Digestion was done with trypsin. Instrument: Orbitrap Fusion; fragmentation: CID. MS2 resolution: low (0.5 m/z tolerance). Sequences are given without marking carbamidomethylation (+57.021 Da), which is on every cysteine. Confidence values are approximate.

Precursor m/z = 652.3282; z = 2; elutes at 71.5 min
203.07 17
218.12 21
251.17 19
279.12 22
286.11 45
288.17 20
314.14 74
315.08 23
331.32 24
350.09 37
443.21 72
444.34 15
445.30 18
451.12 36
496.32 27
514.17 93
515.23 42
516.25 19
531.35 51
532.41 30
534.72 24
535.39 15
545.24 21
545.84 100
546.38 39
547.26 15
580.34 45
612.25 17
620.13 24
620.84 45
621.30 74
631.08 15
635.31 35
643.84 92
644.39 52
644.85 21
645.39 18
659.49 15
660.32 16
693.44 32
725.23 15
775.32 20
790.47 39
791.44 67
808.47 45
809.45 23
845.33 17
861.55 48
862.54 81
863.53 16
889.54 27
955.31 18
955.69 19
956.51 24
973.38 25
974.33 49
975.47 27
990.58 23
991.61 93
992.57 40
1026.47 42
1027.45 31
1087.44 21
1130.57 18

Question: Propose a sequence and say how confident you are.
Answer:
1. (ac)-GDVEAMKAEIAK, very strong

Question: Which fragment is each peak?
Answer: 514.17 is b5, 314.14 is b3, 443.21 is b4, 531.35 is y5, 861.55 is y8, 286.11 is a3, 515.23 is b5 M+1, 790.47 is y7, 973.38 is b9, 956.51 is b9-NH3, 331.32 is y3, 990.58 is y9, 218.12 is y2, 545.24 is y10 2+, 444.34 is b4 M+1, 659.49 is y6

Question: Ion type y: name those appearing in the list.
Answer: y2, y3, y5, y6, y7, y8, y9 and y10.

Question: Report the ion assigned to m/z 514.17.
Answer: The peak at m/z 514.17 belongs to b5, i.e. the first 5 residues (GDVEA), charge 1+.

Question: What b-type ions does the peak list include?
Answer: b3, b4, b5 and b9.

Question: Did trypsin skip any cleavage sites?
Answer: 1 (after K7).